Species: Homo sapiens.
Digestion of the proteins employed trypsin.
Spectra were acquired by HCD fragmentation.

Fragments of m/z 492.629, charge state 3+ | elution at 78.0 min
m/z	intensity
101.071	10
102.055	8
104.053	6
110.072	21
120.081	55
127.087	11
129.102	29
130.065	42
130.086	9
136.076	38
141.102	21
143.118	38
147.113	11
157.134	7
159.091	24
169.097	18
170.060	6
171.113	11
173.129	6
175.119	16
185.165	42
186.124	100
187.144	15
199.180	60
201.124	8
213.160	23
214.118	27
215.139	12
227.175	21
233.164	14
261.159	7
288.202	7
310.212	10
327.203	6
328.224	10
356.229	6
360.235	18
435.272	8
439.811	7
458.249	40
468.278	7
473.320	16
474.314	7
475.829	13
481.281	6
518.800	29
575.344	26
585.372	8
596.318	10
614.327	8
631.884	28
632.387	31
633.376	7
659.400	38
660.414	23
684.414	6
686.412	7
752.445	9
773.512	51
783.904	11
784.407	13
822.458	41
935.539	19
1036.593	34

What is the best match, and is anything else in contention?
NVLITLYWLGRK 99%

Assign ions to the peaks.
{"y1": 147.113, "y3": 360.235, "y4": 473.320, "y5": 659.400, "y6": 822.458, "y7": 935.539, "y7 2+": 468.278, "y8": 1036.593, "y8 2+": 518.800, "y9 2+": 575.344, "y10 2+": 631.884, "b2": 214.118, "b3": 327.203, "y1-H2O": 129.102, "y1-NH3": 130.086, "a2": 186.124, "int(LIT-H2O)": 310.212, "int(LIT)": 328.224, "imm(Y)": 136.076, "imm(W)": 159.091, "y10 2+ iso1": 632.387}

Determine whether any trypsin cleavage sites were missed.
Uncut after R11; total 1.

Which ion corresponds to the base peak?
The ion at m/z 186.124 is a2, corresponding to the first 2 residues (NV), charge 1+, minus CO.

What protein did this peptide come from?
LIM domain only protein 7 (LMO7, Q8WWI1), residues 168 to 179.